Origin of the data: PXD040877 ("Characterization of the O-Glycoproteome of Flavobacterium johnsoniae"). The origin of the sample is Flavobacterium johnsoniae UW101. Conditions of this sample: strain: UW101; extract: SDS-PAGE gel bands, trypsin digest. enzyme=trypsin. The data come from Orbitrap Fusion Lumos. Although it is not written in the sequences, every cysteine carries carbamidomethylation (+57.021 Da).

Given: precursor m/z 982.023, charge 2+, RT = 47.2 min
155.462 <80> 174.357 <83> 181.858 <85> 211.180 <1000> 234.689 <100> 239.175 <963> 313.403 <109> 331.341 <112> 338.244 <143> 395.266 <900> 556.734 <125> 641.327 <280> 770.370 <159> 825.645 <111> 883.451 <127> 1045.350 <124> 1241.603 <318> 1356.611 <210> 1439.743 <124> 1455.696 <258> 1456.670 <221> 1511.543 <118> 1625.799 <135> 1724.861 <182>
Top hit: (+26.02)-VIVGIVDSGVDIEHEDLK, strong, 85%
Backbone bonds with an ion: 8 of 17; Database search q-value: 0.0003; Protein's organism: Flavobacterium johnsoniae; Residues whose order the peaks leave open: V1-I2, V6-D7, S8-D11, H14-K18
Matched peaks:
a2: 211.180
b2: 239.175
b3: 338.244
b4: 395.266
y5: 641.327
y6: 770.370
y7: 883.451
y11: 1241.603
y13: 1455.696
y15: 1625.799
y16: 1724.861